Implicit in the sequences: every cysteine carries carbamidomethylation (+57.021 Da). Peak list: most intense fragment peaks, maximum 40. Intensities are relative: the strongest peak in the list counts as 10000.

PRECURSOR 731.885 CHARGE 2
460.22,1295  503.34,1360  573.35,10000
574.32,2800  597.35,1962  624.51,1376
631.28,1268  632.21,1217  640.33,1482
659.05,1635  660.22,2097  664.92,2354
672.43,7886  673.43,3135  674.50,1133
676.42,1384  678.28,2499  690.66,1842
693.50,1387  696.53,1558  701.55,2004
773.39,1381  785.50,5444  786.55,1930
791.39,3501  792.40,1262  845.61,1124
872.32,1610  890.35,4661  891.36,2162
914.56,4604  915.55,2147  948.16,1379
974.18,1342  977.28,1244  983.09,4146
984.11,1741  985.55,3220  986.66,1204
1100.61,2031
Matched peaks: y5 at 573.35 | y6 at 672.43 | y7 at 785.50 | b9 at 890.35 | y8 at 914.56 | b8 at 791.39 | y9 at 985.55 | y6 iso1 at 673.43 | y5 iso1 at 574.32 | b7 at 678.28 | b9 iso1 at 891.36 | y8 iso1 at 915.55 | b7-18 at 660.22 | y10 at 1100.61 | y7 iso1 at 786.55 | b8-18 at 773.39 | y11^2+ at 624.51 | b5-18 at 460.22 | b8 iso1 at 792.40 | y9 iso1 at 986.66
Leading candidate: SGAFDAEIVPVMVK (confidence 0.99)
Modifications: none
Calculated mass: 1461.7538 Da
Intensity explained: 66%
Neutral mass: 1461.755 Da
Order taken from the database: S1-A3, P10-K14

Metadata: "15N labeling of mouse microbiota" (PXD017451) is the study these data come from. Stool protein extracted with SDS/urea buffer; day 0 light sample spiked 1:1 into each 15N-labelled sample; in-solution trypsin digestion; LC-MS/MS on LTQ Orbitrap Elite. Sample details: organism: Mus musculus gut microbiota; material: stool; treatment: 15N-labelled diet; mixture: labelled sample plus unlabelled day 0 reference. Enzymatic digestion was performed using trypsin. Precursors were fragmented using CID; instrument: LTQ Orbitrap Elite. MS2 resolution: low (0.5 m/z tolerance).